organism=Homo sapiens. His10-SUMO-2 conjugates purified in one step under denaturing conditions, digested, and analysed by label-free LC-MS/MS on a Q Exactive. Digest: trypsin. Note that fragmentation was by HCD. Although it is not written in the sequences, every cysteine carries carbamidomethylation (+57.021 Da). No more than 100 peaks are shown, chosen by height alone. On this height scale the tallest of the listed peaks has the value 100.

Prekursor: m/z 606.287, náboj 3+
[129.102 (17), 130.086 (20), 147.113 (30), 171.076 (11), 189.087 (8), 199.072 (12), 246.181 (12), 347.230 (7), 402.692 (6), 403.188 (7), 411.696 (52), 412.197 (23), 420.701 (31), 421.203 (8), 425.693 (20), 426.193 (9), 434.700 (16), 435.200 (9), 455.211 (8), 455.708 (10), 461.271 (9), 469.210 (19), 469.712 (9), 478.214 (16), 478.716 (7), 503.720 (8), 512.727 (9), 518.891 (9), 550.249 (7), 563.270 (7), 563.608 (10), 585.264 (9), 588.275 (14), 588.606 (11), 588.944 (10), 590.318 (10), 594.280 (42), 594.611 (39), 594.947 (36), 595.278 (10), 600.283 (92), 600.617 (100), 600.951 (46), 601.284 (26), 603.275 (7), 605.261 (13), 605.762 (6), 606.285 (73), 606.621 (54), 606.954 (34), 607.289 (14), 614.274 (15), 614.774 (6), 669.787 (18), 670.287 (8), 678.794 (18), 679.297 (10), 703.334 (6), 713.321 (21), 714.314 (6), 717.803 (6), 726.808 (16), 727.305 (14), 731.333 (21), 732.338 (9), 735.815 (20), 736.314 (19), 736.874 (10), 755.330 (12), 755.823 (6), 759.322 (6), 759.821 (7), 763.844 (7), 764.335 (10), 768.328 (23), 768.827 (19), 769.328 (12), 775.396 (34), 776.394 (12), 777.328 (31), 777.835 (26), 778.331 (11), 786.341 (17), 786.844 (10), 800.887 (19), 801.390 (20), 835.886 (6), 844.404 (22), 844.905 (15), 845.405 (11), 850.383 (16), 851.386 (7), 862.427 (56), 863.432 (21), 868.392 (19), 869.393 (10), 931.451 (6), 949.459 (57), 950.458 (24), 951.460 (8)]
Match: ESETRQHSSGQENTVK
Posterior probability: 0.99
PTMs: none
Cleavages seen: 13 of 15
Protein match: Zinc finger protein Rlf (RLF, Q13129)
Location: 1725-1740
Taxon: Homo sapiens
Measured neutral mass: 1815.839 Da
Order not shown by the fragments: E3-R5
Assigned peaks:
ion	m/z
y1	147.113
y2	246.181
y3	347.230
y4	461.271
y5	590.318
y7	775.396
y8	862.427
y9	949.459
y14++	800.887
y15++	844.404
y15+++	563.270
b5	603.275
b6	731.333
b7	868.392
b7++	434.700
b8++	478.214
b10++	550.249
b11++	614.274
b12++	678.794
b13++	735.815
b14++	786.341
b15++	835.886
y1-H2O	129.102
y1-NH3	130.086
y9-H2O	931.451
b2-H2O	199.072
b5-H2O	585.264
b6-H2O	713.321
b6-NH3	714.314
b7-H2O	850.383
b7-H2O++	425.693
b8-H2O++	469.210
b9-H2O++	512.727
b12-H2O++	669.787
b13-H2O++	726.808
b14-H2O++	777.328
a2	189.087
a6	703.334
parent-H2O+++	600.283
parent+++	606.285
b7-H2O++ isotope	426.193
b7++ isotope	435.200
b8-H2O++ isotope	469.712
b8++ isotope	478.716
y15+++ isotope	563.608
parent-H2O+++ isotope	600.617
parent-H2O+++ 2nd isotope	600.951
parent-H2O+++ 3rd isotope	601.284
parent+++ isotope	606.621
parent+++ 2nd isotope	606.954
parent+++ 3rd isotope	607.289
b11++ isotope	614.774
b12-H2O++ isotope	670.287
b12++ isotope	679.297
b13-H2O++ isotope	727.305
b6 isotope	732.338
b13++ isotope	736.314
y7 isotope	776.394
b14-H2O++ isotope	777.835
b14-H2O++ 2nd isotope	778.331
b14++ isotope	786.844
y14++ isotope	801.390
y15++ isotope	844.905
y15++ 2nd isotope	845.405
b7-H2O isotope	851.386
y8 isotope	863.432
b7 isotope	869.393
y9 isotope	950.458
y9 2nd isotope	951.460